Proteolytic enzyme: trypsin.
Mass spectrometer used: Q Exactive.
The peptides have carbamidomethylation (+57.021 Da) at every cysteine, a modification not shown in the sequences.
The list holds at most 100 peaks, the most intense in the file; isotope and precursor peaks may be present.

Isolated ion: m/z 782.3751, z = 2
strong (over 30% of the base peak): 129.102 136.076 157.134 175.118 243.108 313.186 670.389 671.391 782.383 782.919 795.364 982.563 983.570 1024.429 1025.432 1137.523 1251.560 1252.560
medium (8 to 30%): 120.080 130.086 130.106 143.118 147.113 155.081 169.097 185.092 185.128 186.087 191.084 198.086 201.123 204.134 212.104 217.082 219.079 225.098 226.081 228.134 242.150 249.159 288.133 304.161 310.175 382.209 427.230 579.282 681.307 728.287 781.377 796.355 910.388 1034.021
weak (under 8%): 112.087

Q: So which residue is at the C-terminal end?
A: Arginine (R).

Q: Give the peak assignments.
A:
112.087	imm(R-NH3)
120.080	imm(F)
157.134	a2
175.118	y1
185.128	b2
217.082	internal SE
228.134	internal NL
242.150	internal IQ
243.108	internal QN
304.161	y2
313.186	b3
427.230	b4
579.282	y4
681.307	y11-H2O++
795.364	y6
910.388	y7
1024.429	y8
1025.432	y8 M+1
1137.523	y9
1251.560	y10
1252.560	y10 M+1

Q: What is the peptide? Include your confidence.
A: AIQNLNDSEFQER
Confidence in the match: 99%

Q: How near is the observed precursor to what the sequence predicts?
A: We calculate m/z 782.3735, so the error is +2.0 ppm.

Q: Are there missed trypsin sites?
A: Missed sites: 0.

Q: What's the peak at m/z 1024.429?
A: What appears at m/z 1024.429 is y8, namely the last 8 residues (NDSEFQER), charge 1+.

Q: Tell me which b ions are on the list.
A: b2, b3 and b4.